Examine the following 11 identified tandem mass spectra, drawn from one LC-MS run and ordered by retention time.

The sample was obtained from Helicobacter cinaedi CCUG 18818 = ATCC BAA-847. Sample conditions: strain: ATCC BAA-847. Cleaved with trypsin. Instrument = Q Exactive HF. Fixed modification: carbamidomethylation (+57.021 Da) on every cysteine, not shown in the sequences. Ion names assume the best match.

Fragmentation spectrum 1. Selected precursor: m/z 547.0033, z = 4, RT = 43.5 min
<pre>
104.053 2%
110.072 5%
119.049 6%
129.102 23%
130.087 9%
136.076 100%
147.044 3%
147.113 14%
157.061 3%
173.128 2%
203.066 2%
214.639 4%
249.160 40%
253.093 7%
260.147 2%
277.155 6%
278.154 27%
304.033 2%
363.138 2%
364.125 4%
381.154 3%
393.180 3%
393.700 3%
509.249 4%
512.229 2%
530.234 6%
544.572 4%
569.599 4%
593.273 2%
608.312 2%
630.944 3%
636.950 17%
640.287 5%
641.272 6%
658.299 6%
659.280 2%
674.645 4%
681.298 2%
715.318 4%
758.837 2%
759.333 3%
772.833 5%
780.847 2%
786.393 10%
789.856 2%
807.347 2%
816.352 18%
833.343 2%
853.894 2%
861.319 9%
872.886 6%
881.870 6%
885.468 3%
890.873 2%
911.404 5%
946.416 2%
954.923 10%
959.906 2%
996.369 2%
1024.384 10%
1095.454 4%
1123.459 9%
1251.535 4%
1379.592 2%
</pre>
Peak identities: 147.113 y1 +K, 278.154 y2 +M, 393.180 y3 +D, 530.234 y4 +H, 658.299 y5 +Q, 786.393 y6 +K, 393.700 y6 2+, 885.468 y7 +V, 853.894 y13 2+, 569.599 y13 3+, 911.404 y14 2+ +D, 954.923 y15 2+ +S, 636.950 y15 3+, 674.645 y16 3+ +L, 277.155 b2 +YL, 129.102 y1-H2O, 130.087 y1-NH3, 512.229 y4-H2O, 640.287 y5-H2O, 641.272 y5-NH3, 946.416 y15-NH3 2+, 249.160 a2, 203.066 internal-SD, 253.093 internal-HD, 381.154 internal-QHD, 509.249 internal-KQHD, 104.053 immonium M, 110.072 immonium H, 136.076 immonium Y
Matches: {"YLSDEDREEYVKQHDMK": 0.99}
Modifications: none
Elemental formula: C93H141N25O34S
Mass error: +2.2 ppm
Explained intensity: 70%
Order taken from the database: E5-Y10

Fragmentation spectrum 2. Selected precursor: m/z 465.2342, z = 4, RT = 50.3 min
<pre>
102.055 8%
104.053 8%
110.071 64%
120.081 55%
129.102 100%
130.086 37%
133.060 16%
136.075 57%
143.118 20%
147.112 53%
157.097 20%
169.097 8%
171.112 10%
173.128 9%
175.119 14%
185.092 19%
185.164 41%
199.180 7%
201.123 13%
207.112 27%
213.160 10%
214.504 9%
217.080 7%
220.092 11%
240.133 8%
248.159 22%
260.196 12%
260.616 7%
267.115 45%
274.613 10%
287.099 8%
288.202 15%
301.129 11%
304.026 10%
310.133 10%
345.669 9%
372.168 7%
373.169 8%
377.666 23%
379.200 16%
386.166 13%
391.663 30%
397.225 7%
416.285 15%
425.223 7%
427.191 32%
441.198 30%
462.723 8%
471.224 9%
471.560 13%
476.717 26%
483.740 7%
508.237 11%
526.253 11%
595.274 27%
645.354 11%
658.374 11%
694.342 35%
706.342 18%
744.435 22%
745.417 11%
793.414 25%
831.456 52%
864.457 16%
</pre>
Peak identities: 147.112 y1 +K, 248.159 y2 +T, 379.200 y3 +M, 508.237 y4 +E, 595.274 y5 +S, 694.342 y6 +V, 793.414 y7 +V, 864.457 y8 +A, 706.342 y13 2+, 471.224 y13 3+, 213.160 b2 +IV, 129.102 y1-H2O, 130.086 y1-NH3, 185.164 a2, 372.168 internal-AYH, 102.055 immonium E, 104.053 immonium M, 110.071 immonium H, 136.075 immonium Y, 471.560 y13 3+ 13C
Matches: {"IVAYHESGHAVVSEMTK": 0.99}
Modifications: none
Elemental formula: C81H128N22O26S
Mass error: -0.7 ppm
Explained intensity: 45%
Order taken from the database: I1-V2, A3-Y4, H5-H9

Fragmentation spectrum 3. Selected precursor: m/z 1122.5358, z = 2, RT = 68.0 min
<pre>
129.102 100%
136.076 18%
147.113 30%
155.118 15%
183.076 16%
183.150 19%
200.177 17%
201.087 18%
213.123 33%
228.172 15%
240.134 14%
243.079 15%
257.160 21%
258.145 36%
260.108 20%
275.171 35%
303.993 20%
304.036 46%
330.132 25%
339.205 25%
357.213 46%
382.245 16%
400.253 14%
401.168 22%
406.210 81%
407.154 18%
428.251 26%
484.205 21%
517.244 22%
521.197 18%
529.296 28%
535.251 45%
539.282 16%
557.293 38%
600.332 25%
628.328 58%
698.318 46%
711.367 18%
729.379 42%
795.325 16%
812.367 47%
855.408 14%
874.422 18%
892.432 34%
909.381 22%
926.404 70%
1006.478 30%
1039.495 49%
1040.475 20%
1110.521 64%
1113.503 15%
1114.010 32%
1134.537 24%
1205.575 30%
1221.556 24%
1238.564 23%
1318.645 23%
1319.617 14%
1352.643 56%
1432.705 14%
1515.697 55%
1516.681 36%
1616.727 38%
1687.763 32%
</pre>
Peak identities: 147.113 y1 +K, 275.171 y2 +Q, 406.210 y3 +M, 535.251 y4 +E, 698.318 y5 +Y, 812.367 y6 +N, 926.404 y7 +N, 1039.495 y8 +L, 1110.521 y9 +A, 1238.564 y10 +Q, 1352.643 y11 +N, 1515.697 y12 +Y, 1616.727 y13 +T, 1687.763 y14 +A, 228.172 b2 +KV, 357.213 b3 +E, 428.251 b4 +A, 557.293 b5 +E, 628.328 b6 +A, 729.379 b7 +T, 892.432 b8 +Y, 1006.478 b9 +N, 1134.537 b10 +Q, 1205.575 b11 +A, 1318.645 b12 +L, 1432.705 b13 +N, 855.408 b15 2+ +NY, 129.102 y1-H2O, 257.160 y2-H2O, 258.145 y2-NH3, 517.244 y4-H2O, 795.325 y6-NH3, 909.381 y7-NH3, 1221.556 y10-NH3, 339.205 b3-H2O, 539.282 b5-H2O, 711.367 b7-H2O, 874.422 b8-H2O, 1040.475 b18-H2O 2+, 200.177 a2, 400.253 a4, 529.296 a5, 600.332 a6, 1114.010 precursor-NH3 2+, 183.076 internal-EA-H2O, 201.087 internal-EA, 260.108 internal-MQ, 401.168 internal-EAEA, 407.154 internal-NYE, 521.197 internal-NNYE, 136.076 immonium Y
Matches: {"KVEAEATYNQALNNYEMQK": 0.99}
Modifications: none
Elemental formula: C96H150N26O34S
Mass error: +1.9 ppm
Explained intensity: 85%
Order taken from the database: K1-V2

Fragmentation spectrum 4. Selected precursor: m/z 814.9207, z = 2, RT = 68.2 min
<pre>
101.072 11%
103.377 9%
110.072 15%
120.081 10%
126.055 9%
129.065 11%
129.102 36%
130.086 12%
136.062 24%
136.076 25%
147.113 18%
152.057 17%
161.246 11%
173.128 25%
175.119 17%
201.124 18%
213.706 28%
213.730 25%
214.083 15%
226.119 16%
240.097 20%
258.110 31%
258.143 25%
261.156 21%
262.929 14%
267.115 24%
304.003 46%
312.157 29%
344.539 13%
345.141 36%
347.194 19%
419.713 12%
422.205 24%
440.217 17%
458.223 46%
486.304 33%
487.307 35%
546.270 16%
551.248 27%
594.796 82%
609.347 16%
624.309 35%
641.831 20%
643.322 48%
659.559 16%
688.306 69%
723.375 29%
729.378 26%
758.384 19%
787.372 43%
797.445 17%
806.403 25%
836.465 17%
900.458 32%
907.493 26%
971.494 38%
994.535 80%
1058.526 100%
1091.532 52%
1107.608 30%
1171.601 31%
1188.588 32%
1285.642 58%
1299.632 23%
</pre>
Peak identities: 147.113 y1 +K, 422.205 y3 +M(ox)Q, 551.248 y4 +E, 688.306 y5 +H, 787.372 y6 +V, 900.458 y7 +L, 971.494 y8 +A, 1058.526 y9 +S, 1171.601 y10 +L, 758.384 y13 2+ +SEQ, 201.124 b2 +IS, 458.223 b4 +EQ, 729.378 b7 +LSA, 129.102 y1-H2O, 130.086 y1-NH3, 258.143 y2-NH3, 624.309 y5-CH4SO, 723.375 y6-CH4SO, 836.465 y7-CH4SO, 907.493 y8-CH4SO, 994.535 y9-CH4SO, 1107.608 y10-CH4SO, 641.831 y11-NH3 2+, 312.157 b3-H2O, 440.217 b4-H2O, 173.128 a2, 806.403 precursor-NH3 2+, 345.141 internal-SEQ, 101.072 immonium Q, 110.072 immonium H
Matches: {"ISEQLSALVHEM(ox)QK": 0.99}
Modifications: oxidation on M12
Elemental formula: C69H117N19O24S
Mass error: +1.8 ppm
Explained intensity: 53%
Order taken from the database: E3-Q4, M12-Q13

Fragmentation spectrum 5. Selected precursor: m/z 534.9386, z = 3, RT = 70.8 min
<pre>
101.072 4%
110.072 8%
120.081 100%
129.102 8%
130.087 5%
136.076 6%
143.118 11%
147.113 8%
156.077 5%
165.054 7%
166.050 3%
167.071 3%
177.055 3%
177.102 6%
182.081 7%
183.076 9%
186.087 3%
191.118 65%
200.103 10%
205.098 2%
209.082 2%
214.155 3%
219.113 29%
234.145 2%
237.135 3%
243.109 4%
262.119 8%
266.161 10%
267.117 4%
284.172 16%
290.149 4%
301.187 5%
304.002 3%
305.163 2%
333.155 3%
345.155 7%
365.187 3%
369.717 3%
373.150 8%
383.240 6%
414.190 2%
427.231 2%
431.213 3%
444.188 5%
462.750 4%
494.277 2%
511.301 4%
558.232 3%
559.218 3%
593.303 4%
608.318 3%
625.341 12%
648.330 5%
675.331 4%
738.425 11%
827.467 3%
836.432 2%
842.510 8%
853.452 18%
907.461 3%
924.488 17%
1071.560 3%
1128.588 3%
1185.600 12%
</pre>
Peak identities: 147.113 y1 +K, 284.172 y2 +H, 383.240 y3 +V, 511.301 y4 +Q, 625.341 y5 +N, 738.425 y6 +L, 369.717 y6 2+, 853.452 y7 +D, 427.231 y7 2+, 924.488 y8 +A, 462.750 y8 2+, 1071.560 y9 +F, 1128.588 y10 +G, 1185.600 y11 +G, 593.303 y11 2+, 219.113 b2 +AF, 290.149 b3 +A, 129.102 y1-H2O, 130.087 y1-NH3, 266.161 y2-H2O, 494.277 y4-NH3, 608.318 y5-NH3, 836.432 y7-NH3, 907.461 y8-NH3, 648.330 y12-H2O 2+, 191.118 a2, 177.102 internal-GF-CO, 186.087 internal-QG, 200.103 internal-AQ, 205.098 internal-GF, 237.135 internal-VH, 243.109 internal-NQ, 262.119 internal-GGF, 333.155 internal-GGFA, 101.072 immonium Q, 110.072 immonium H, 120.081 immonium F
Matches: {"AFAQGGFADLNQVHK": 0.99}
Modifications: none
Elemental formula: C72H107N21O21
Mass error: -0.7 ppm
Explained intensity: 77%
Order taken from the database: A1-F2

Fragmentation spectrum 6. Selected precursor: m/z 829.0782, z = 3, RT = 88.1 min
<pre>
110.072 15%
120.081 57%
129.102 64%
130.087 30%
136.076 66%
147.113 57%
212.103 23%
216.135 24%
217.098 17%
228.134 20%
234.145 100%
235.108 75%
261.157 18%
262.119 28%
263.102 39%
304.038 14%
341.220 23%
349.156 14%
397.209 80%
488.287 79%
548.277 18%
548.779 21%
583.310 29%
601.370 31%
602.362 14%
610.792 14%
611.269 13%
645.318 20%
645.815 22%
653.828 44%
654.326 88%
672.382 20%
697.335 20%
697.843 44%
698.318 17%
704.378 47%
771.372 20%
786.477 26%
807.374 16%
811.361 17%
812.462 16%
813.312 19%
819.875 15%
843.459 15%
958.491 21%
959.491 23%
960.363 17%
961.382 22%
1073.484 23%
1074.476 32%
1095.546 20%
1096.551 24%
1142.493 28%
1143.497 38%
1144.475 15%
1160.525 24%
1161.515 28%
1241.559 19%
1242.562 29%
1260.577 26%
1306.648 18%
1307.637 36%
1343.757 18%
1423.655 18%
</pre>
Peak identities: 147.113 y1 +K, 488.287 y4 +PPF, 601.370 y5 +I, 704.378 y12 2+, 262.119 b2 +FN, 129.102 y1-H2O, 130.087 y1-NH3, 1343.757 y12-CH4SO, 672.382 y12-CH4SO 2+, 120.081 immonium F
Matches: {"FNSSGINEAGTPPPRPM(ox)DIPPFK": 0.90}
Modifications: oxidation on M17
Elemental formula: C111H169N29O34S
Mass error: +0.8 ppm
Explained intensity: 22%
Order taken from the database: F1-N2, S3-T11, P12-D18, P20-F22

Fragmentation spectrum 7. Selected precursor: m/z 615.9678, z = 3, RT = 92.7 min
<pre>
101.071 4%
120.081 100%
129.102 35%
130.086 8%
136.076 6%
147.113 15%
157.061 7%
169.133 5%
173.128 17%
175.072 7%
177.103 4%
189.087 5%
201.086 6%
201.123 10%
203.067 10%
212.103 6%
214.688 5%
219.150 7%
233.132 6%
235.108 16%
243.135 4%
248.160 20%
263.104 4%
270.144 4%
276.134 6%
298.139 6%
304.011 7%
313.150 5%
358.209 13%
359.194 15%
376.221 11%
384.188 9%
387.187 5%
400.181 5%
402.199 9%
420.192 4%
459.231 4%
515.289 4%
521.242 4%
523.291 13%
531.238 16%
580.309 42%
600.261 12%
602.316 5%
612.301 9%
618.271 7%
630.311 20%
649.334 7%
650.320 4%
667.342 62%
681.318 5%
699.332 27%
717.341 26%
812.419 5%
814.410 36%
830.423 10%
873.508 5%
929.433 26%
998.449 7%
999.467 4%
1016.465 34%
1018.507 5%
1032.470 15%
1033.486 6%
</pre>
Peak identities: 147.113 y1 +K, 248.160 y2 +T, 376.221 y3 +Q, 523.291 y4 +F, 580.309 y5 +G, 667.342 y6 +S, 814.410 y7 +F, 929.433 y8 +D, 1016.465 y9 +S, 203.067 b2 +DS, 402.199 b4 +KA, 531.238 b5 +E, 630.311 b6 +V, 717.341 b7 +S, 830.423 b8 +L, 459.231 b9 2+ +S, 1032.470 b10 +D, 129.102 y1-H2O, 130.086 y1-NH3, 358.209 y3-H2O, 359.194 y3-NH3, 649.334 y6-H2O, 650.320 y6-NH3, 998.449 y9-H2O, 313.150 b3-H2O, 384.188 b4-H2O, 612.301 b6-H2O, 699.332 b7-H2O, 812.419 b8-H2O, 175.072 a2, 602.316 a6, 173.128 internal-SL-CO, 201.086 internal-AE, 201.123 internal-SL, 235.108 internal-FS, 263.104 internal-DF, 276.134 internal-FQ, 387.187 internal-AEVS, 101.071 immonium Q, 120.081 immonium F
Matches: {"DSKAEVSLSDFSGFQTK": 0.99}
Modifications: none
Elemental formula: C80H124N20O30
Mass error: +1.3 ppm
Explained intensity: 84%
Order taken from the database: D1-S2, K3-A4

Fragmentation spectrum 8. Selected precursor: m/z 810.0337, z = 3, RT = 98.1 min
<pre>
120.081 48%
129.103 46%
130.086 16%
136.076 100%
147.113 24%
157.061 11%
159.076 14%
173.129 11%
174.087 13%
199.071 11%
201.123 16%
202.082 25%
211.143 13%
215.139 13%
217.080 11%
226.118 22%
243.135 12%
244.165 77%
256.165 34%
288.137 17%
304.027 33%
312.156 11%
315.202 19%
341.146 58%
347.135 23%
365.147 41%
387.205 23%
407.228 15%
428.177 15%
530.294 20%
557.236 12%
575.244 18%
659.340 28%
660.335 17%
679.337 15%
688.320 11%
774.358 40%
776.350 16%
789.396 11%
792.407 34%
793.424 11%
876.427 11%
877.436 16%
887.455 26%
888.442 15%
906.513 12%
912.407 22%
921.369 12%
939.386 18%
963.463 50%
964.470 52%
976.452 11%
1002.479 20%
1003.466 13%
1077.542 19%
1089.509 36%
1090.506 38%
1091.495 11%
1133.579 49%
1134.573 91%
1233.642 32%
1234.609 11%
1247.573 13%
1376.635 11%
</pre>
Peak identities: 147.113 y1 +K, 244.165 y2 +P, 315.202 y3 +A, 530.294 y5 +NT, 659.340 y6 +E, 774.358 y7 +D, 887.455 y8 +L, 1002.479 y9 +D, 1089.509 y10 +S, 1247.573 y12 +SA, 1376.635 y13 +E, 202.082 b2 +NS, 365.147 b3 +Y, 939.386 b8, 129.103 y1-H2O, 130.086 y1-NH3, 347.135 b3-H2O, 921.369 b8-H2O, 174.087 a2, 341.146 internal-PQD, 428.177 internal-PQDS, 575.244 internal-PQDSF, 120.081 immonium F, 136.076 immonium Y, 1090.506 y10 13C
Matches: {"NSYPQDSFIESASDLDENTAPK": 0.99}
Modifications: none
Elemental formula: C103H154N26O42
Mass error: +3.2 ppm
Explained intensity: 49%
Order taken from the database: N1-S2, P4-F8, S11-A12, N18-T19

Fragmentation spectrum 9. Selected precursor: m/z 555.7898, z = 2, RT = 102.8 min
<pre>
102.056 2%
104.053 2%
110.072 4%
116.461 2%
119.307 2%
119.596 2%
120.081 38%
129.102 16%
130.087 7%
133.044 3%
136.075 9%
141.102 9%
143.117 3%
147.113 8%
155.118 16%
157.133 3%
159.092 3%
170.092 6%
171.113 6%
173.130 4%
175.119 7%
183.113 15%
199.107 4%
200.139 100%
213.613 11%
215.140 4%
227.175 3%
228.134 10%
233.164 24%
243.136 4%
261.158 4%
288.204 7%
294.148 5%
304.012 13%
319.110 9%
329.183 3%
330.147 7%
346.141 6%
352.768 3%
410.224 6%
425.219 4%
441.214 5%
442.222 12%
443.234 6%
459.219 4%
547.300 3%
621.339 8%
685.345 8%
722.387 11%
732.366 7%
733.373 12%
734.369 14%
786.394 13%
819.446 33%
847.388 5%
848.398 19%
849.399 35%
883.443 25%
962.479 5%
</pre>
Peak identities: 147.113 y1 +K, 294.148 y2 +M(ox), 441.214 y3 +F, 685.345 y5 +ML, 786.394 y6 +T, 883.443 y7 +P, 442.222 y7 2+, 228.134 b2 +NI, 129.102 y1-H2O, 130.087 y1-NH3, 621.339 y5-CH4SO, 722.387 y6-CH4SO, 819.446 y7-CH4SO, 410.224 y7-CH4SO 2+, 200.139 a2, 330.147 internal-PTM, 443.234 internal-IPTM, 104.053 immonium M, 120.081 immonium F
Matches: {"NIPTMLFM(ox)K": 0.95}
Modifications: oxidation on M8
Elemental formula: C50H83N11O13S2
Mass error: +3.3 ppm
Explained intensity: 52%
Order taken from the database: N1-I2, M5-L6

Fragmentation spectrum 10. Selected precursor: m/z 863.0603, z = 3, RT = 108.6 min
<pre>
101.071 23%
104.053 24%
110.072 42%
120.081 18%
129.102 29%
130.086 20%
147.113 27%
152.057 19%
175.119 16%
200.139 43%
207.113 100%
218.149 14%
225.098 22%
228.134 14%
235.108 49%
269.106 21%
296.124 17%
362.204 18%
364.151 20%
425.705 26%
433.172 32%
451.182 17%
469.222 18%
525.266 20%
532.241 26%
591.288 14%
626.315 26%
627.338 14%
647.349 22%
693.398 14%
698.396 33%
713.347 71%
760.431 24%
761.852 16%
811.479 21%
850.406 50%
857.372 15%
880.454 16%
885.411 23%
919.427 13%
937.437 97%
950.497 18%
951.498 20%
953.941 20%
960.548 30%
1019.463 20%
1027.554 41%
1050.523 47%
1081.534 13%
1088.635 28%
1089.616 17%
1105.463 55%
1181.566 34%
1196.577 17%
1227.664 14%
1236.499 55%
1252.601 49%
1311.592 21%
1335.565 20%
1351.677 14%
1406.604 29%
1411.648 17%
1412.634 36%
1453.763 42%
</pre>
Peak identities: 147.113 y1 +K, 218.149 y2 +A, 362.204 y4 +GS, 525.266 y5 +Y, 626.315 y6 +T, 713.347 y7 +S, 850.406 y8 +H, 425.705 y8 2+, 937.437 y9 +S, 469.222 y9 2+, 1050.523 y10 +L, 1181.566 y11 +M, 591.288 y11 2+, 1252.601 y12 +A, 1351.677 y13 +V, 885.411 y17 2+, 953.941 y18 2+ +H, 1019.463 y19 2+ +M, 235.108 b2 +SF, 364.151 b3 +E, 451.182 b4 +S, 1105.463 b10, 1236.499 b11 +M, 1335.565 b12 +V, 1406.604 b13 +A, 129.102 y1-H2O, 130.086 y1-NH3, 200.139 y2-H2O, 919.427 y9-H2O, 433.172 b4-H2O, 532.241 b5-H2O, 207.113 a2, 225.098 internal-HS, 269.106 internal-MH, 104.053 immonium M, 110.072 immonium H, 120.081 immonium F
Matches: {"SFESVMHSEAMVAMLSHSTYGSAK": 0.99}
Modifications: none
Elemental formula: C110H171N29O37S3
Mass error: +1.5 ppm
Explained intensity: 68%
Order taken from the database: S1-F2, S8-A10, G21-S22

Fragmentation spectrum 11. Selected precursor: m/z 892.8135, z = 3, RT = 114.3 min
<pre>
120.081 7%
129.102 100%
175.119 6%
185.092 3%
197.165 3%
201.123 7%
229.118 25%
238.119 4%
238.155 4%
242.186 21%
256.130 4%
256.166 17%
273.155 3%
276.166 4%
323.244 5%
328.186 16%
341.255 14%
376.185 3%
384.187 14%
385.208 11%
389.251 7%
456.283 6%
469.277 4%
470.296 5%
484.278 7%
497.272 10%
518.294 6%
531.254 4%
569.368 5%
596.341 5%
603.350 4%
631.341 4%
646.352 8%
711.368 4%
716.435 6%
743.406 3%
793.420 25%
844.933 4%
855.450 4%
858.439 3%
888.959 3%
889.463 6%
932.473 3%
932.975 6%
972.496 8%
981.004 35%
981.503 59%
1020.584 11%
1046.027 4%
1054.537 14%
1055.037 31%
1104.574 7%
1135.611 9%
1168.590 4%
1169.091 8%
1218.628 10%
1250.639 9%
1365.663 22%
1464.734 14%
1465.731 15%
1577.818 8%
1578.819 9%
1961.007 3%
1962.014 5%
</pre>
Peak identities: 175.119 y1 +R, 276.166 y2 +T, 389.251 y3 +L, 518.294 y4 +E, 646.352 y5 +Q, 793.420 y6 +F, 1020.584 y8 +KV, 1135.611 y9 +D, 1250.639 y10 +D, 1365.663 y11 +D, 1464.734 y12 +V, 1577.818 y13 +L, 888.959 y15 2+ +AQ, 932.473 y16 2+ +S, 1961.007 y17 +P, 981.004 y17 2+, 1054.537 y18 2+ +F, 1168.590 y20 2+ +EV, 242.186 b2 +IK, 341.255 b3 +V, 470.296 b4 +E, 569.368 b5 +V, 716.435 b6 +F, 844.933 y14-NH3 2+, 972.496 y17-NH3 2+, 1046.027 y18-NH3 2+, 323.244 b3-H2O, 238.119 internal-PSA-H2O, 256.130 internal-PSA, 328.186 internal-VEV, 376.185 internal-EVF, 384.187 internal-PSAQ, 456.283 internal-KVEV, 497.272 internal-PSAQL, 596.341 internal-PSAQLV, 120.081 immonium F, 889.463 y15 2+ 13C, 932.975 y16 2+ 13C, 981.503 y17 2+ 13C, 1055.037 y18 2+ 13C, 1169.091 y20 2+ 13C, 1465.731 y12 13C, 1578.819 y13 13C, 1962.014 y17 13C
Matches: {"IKVEVFPSAQLVDDDKVFQELTR": 0.99}
Modifications: none
Elemental formula: C121H194N30O38
Mass error: +0.6 ppm
Explained intensity: 68%
Order taken from the database: I1-K2, A9-Q10, K16-V17